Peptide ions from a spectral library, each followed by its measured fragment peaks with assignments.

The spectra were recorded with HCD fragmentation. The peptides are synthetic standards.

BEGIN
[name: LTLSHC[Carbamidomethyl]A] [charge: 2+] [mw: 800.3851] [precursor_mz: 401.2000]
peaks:
110.071 3 = H immonium
125.108 5
142.123 15
152.107 8
169.134 7
187.144 58 = a2
197.129 9 = b2-H2O
199.181 3
215.139 39 = b2
225.098 8 = int(SH)
250.086 12 = y2
294.134 5 = y5++
298.097 4 = int(HC[Carbamidomethyl])
310.213 4 = b3-H2O
320.172 5 = int(LSH-H2O)
323.909 9
335.653 2 = y6-H2O++
338.182 16 = int(LSH)
341.920 2
344.658 3 = y6++
385.129 4 = int(SHC[Carbamidomethyl])
387.145 34 = y3
392.195 11 = p-H2O++
411.235 2
421.219 3
439.230 7 = int(TLSH)
449.215 2
456.166 2 = y4-H2O
470.218 3
474.177 39 = y4
498.213 11 = int(LSHC[Carbamidomethyl])
569.250 6 = y5-H2O
571.267 2
576.241 3
587.261 100 = y5
599.261 7
609.245 2
670.298 7 = y6-H2O
688.309 79 = y6
698.293 14
END
Est. probability: 99%